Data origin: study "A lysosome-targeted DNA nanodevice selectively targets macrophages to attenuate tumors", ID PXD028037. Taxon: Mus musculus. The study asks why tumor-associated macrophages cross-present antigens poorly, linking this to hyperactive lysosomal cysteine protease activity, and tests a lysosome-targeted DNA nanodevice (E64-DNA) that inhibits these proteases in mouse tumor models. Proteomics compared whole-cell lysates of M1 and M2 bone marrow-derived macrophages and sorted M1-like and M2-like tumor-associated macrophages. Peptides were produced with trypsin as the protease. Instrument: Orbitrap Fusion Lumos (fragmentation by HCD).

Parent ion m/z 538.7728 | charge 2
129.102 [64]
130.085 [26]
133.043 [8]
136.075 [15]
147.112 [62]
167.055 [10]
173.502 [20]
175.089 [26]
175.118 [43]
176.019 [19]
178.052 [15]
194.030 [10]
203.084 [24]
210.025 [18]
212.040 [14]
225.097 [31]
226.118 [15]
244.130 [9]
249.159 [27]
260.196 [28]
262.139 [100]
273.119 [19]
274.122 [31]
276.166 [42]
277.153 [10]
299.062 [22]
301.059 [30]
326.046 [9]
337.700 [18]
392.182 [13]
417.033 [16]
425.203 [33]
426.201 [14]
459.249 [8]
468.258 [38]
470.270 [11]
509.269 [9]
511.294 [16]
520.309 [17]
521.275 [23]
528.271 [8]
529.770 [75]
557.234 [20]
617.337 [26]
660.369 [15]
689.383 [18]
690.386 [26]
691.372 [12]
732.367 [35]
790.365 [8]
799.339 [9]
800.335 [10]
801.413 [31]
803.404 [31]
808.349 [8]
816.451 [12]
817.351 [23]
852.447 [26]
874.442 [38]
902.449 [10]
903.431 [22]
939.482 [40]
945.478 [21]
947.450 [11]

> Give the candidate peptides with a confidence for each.
HSGSTSPYLK [99%]

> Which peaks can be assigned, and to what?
{"147.112": "y1", "260.196": "y2", "520.309": "y4", "852.447": "y8", "939.482": "y9", "225.097": "b2", "557.234": "b6", "817.351": "b8", "129.102": "y1-H2O", "130.085": "y1-NH3", "690.386": "y6-H2O", "691.372": "y6-NH3", "799.339": "b8-H2O", "529.770": "p-H2O++", "136.075": "Y immonium"}
Another precursor seems to contribute: MAAADSVQQR/2 at m/z 538.76, with y1 175.118, b2 203.084, b3 274.122, y5 617.337, y6 732.367, y7 803.404, y8 874.442, y9 945.478